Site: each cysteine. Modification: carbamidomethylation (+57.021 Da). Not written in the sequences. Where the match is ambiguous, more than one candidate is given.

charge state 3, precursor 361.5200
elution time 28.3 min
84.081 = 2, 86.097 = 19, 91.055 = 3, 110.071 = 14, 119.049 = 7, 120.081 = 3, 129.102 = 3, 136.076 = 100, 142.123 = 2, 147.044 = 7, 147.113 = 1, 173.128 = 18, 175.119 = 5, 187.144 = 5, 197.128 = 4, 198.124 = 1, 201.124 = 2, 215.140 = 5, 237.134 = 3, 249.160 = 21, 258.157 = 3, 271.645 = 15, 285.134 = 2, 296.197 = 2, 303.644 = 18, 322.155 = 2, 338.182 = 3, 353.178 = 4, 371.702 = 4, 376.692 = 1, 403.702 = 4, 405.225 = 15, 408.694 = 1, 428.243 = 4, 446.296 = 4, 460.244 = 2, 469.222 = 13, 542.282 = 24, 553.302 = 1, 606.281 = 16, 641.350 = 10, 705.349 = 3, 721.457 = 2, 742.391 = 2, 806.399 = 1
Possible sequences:
* YLTVHFM[+15.9949]R	confident
Mods: oxidation on M7
Precursor error: +0.3 ppm
Bonds covered: 7 of 7
Protein match: Ubiquitin carboxyl-terminal hydrolase (SMACR_06800, A0A8S8ZPZ3)
Protein's organism: Sordaria macrospora
Residues whose order the peaks leave open: none
Fragment assignments:
84.081 = 2 (unassigned), 86.097 = 19 (immonium L/I), 91.055 = 3 (unassigned), 110.071 = 14 (immonium H), 119.049 = 7 (unassigned), 120.081 = 3 (immonium F), 129.102 = 3 (unassigned), 136.076 = 100 (immonium Y), 142.123 = 2 (unassigned), 147.044 = 7 (unassigned), 147.113 = 1 (unassigned), 173.128 = 18 (int(TV-CO)), 175.119 = 5 (y1), 187.144 = 5 (int(LT-CO)), 197.128 = 4 (int(LT-H2O)), 198.124 = 1 (unassigned), 201.124 = 2 (int(TV)), 215.140 = 5 (int(LT)), 237.134 = 3 (int(VH)), 249.160 = 21 (a2), 258.157 = 3 (y2-CH4SO), 271.645 = 15 (y4-CH4SO 2+), 285.134 = 2 (int(HF)), 296.197 = 2 (unassigned), 303.644 = 18 (y4 2+), 322.155 = 2 (y2), 338.182 = 3 (int(TVH)), 353.178 = 4 (y5 2+), 371.702 = 4 (y6-CH4SO 2+), 376.692 = 1 (unassigned), 403.702 = 4 (y6 2+), 405.225 = 15 (y3-CH4SO), 408.694 = 1 (unassigned), 428.243 = 4 (y7-CH4SO 2+), 446.296 = 4 (unassigned), 460.244 = 2 (y7 2+), 469.222 = 13 (y3), 542.282 = 24 (y4-CH4SO), 553.302 = 1 (unassigned), 606.281 = 16 (y4), 641.350 = 10 (y5-CH4SO), 705.349 = 3 (y5), 721.457 = 2 (unassigned), 742.391 = 2 (unassigned), 806.399 = 1 (y6)

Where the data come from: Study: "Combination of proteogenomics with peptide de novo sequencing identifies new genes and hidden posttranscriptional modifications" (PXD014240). The sample analysed here came from Sordaria macrospora. Experimental condition: strain: R19027 (wild type); genotype: wild type; genome: PRJNA391581; material: mycelium; time: 7 days; medium: BMM liquid medium; method: trypsin digestion, pH 8. The peptides result from digestion with trypsin.